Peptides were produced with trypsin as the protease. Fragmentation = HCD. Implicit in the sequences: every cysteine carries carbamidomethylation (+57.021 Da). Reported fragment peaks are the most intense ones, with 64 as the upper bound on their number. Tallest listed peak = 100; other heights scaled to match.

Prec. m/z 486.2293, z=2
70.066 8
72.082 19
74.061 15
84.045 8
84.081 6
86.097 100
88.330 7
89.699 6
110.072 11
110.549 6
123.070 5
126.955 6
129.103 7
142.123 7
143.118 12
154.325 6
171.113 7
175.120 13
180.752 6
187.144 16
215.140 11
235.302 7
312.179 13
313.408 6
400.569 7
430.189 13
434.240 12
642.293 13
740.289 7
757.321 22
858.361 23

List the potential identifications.
1. ITDNSEHR (near certain)

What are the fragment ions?
74.061 (imm T); 84.045 (imm E-18); 86.097 (imm L/I); 110.072 (imm H); 175.120 (y(1)); 187.144 (a(2)); 215.140 (b(2)); 312.179 (y(2)); 642.293 (y(5)); 740.289 (y(6)-17); 757.321 (y(6)); 858.361 (y(7))

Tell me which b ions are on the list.
b2.